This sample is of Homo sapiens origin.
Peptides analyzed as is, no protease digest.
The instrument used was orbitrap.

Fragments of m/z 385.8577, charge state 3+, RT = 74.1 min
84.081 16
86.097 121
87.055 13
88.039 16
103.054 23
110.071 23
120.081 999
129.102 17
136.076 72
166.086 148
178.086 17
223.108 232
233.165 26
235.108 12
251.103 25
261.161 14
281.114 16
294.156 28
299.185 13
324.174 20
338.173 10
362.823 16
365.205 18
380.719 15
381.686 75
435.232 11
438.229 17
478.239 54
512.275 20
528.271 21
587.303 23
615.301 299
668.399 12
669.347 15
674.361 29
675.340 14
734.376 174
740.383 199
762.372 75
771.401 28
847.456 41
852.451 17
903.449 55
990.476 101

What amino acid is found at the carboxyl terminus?
Phenylalanine, F.

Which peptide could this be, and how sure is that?
  SYARHFLDF [confident, 99%]

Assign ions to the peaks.
- Imm-F, 120.081
- b(5), 615.301
- a(2), 223.108
- a(6), 734.376
- y(1), 166.086
- Imm-L/I, 86.097
- b(8), 990.476
- b(6)++, 381.686
- b(6), 762.372
- Imm-Y, 136.076
- b(4), 478.239
- int. FL-CO, 233.165
- b(2), 251.103
- a(5), 587.303
- Imm-H, 110.071
- int. YARH, 528.271
- int. ARHF, 512.275
- int. ARH, 365.205
- b(7)++, 438.229
- y(2), 281.114
- Imm-D, 88.039
- int. FL, 261.161
- int. YA, 235.108